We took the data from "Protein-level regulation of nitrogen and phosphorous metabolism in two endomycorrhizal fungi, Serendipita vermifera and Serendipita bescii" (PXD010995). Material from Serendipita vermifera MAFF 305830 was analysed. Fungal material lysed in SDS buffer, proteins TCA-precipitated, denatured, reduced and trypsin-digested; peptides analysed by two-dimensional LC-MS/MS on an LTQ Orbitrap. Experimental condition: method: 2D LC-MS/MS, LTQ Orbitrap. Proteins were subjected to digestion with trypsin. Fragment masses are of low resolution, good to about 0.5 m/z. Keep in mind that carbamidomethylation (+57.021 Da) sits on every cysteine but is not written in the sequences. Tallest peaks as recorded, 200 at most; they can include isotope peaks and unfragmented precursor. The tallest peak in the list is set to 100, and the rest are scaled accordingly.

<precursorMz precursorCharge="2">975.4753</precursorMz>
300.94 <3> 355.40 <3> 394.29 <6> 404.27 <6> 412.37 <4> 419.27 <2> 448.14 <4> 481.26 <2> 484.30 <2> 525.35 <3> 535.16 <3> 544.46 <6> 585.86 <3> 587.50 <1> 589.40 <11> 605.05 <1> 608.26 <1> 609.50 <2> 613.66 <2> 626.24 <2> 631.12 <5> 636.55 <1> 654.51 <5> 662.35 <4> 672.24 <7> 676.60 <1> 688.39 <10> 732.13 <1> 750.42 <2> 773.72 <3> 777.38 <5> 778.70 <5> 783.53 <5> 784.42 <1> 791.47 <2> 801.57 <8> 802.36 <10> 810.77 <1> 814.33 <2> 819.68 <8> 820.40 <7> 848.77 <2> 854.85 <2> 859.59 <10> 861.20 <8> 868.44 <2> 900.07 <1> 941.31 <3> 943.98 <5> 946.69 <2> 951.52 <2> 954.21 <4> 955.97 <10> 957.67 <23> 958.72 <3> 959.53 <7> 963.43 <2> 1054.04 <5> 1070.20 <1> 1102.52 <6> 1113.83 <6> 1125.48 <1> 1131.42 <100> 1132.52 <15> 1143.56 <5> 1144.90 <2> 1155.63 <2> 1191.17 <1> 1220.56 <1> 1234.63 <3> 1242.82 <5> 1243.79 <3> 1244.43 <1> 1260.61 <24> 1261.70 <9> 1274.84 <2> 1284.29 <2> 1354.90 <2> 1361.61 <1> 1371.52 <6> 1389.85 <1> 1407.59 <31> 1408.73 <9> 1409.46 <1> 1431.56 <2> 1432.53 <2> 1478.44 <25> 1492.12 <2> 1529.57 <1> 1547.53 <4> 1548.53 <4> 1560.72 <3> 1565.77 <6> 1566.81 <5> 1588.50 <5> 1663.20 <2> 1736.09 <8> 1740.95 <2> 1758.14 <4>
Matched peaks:
- 525.35: b6-H2O
- 589.40: y5
- 662.35: a7
- 672.24: b7-H2O
- 777.38: y7
- 783.53: y15(2+)
- 791.47: a8
- 801.57: b8-H2O
- 802.36: b8-NH3
- 819.68: b8
- 859.59: y17-H2O(2+)
- 868.44: y17(2+)
- 959.53: a10
- 1102.52: b11
- 1131.42: y11
- 1132.52: y11 M+1
- 1155.63: b12-H2O
- 1260.61: y12
- 1261.70: y12 M+1
- 1407.59: y13
- 1408.73: y13 M+1
- 1478.44: y14
- 1565.77: y15
- 1566.81: y15 M+1
Match: TIGLSAFQ[+0.9840]PADATSAN[+0.9840]DLR
ID confidence: confident, 99%
Modified residues: deamidation on Q8 and deamidation on N16 | Elemental formula: C83H132N22O32 | Precursor mass error: -0.9 ppm | Matched intensity: 55% | Bonds covered: 9 of 18 | Protein: Uncharacterized protein (M408DRAFT_308414, A0A0C2WQJ8) | Residues: 449-467 | Taxon: Serendipita vermifera | Precursor neutral mass: 1948.936 Da | Stretches of unproven order: T1-I2, G3-L4, P9-D11, T13-S14, A15-R19